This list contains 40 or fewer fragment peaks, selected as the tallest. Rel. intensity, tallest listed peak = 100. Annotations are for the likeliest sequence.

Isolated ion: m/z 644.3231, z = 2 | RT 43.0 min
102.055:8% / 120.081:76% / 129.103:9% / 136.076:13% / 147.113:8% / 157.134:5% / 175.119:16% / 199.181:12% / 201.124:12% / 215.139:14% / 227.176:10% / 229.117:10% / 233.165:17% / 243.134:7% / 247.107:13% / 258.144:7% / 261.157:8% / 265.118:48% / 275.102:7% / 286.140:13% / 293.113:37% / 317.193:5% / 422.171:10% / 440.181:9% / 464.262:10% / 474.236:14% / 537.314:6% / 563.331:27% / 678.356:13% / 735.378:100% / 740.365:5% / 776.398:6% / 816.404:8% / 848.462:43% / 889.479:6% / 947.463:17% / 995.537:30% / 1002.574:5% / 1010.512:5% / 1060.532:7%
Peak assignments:
175.119  y1
317.193  y3
464.262  y4
563.331  y5
678.356  y6
735.378  y7
848.462  y8
995.537  y9
293.113  b2
440.181  b3
275.102  b2-H2O
422.171  b3-H2O
102.055  a1
265.118  a2
286.140  int. IGD
120.081  imm. F
136.076  imm. Y
Suggested sequence: EYFIGDVFAAR - 99%
Modified residues: none | Formula: C61H86N14O17 | Calculated mass: 1286.6295 Da | Share of listed intensity explained: 69% | Bond coverage: 8 of 10 | Protein match: Exportin-6 (XPO6, Q96QU8) | Observed mass: 1286.632 Da | Residues whose order the peaks leave open: E1-Y2

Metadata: The origin of the sample is Homo sapiens. Sample details: run type: fraction series; strain: Hep3B; material: cells; health: hepatocellular carcinoma; method: Q Exactive, data-dependent LC-MS/MS; fraction: fraction 9. The fragmentation method was HCD.